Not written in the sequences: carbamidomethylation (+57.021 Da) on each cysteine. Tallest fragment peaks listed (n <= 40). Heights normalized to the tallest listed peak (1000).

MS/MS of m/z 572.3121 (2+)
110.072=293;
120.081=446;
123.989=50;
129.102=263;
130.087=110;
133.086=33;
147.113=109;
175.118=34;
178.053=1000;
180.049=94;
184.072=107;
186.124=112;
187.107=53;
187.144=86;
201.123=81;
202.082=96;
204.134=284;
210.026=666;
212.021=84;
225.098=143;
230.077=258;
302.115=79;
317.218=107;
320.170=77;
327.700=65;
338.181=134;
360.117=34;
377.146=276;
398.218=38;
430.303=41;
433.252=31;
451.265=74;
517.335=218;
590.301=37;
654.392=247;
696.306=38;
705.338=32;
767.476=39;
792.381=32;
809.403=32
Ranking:
1. NDFLHSLLGK: firm
Formula: C52H82N14O15
Calculated monoisotopic mass: 1142.6084 Da
Precursor mass error: +1.1 ppm
Matched intensity: 60%
Cleavages seen: 8 of 9
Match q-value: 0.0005
Measured neutral mass: 1142.610 Da
Termini: one end was not made by the enzyme
Residues the ladder does not order: N1-D2
Peak assignments:
| m/z | ion |
|---|---|
| 110.072 | H immonium |
| 120.081 | F immonium |
| 129.102 | y1-H2O |
| 130.087 | y1-NH3 |
| 147.113 | y1 |
| 186.124 | y2-H2O |
| 187.107 | y2-NH3 |
| 201.123 | internal SL |
| 202.082 | a2 |
| 204.134 | y2 |
| 225.098 | internal HS |
| 230.077 | b2 |
| 317.218 | y3 |
| 320.170 | internal LHS-H2O |
| 327.700 | y6++ |
| 338.181 | internal LHS |
| 360.117 | b3-NH3 |
| 377.146 | b3 |
| 398.218 | internal FLH |
| 430.303 | y4 |
| 451.265 | internal LHSL |
| 517.335 | y5 |
| 654.392 | y6 |
| 696.306 | b6-H2O |
| 767.476 | y7 |

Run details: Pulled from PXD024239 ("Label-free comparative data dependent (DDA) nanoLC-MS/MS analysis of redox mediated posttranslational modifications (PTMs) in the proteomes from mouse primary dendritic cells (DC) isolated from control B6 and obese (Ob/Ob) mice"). The sample was prepared from Mus musculus. Cleaved with trypsin. Acquisition instrument: Q Exactive HF.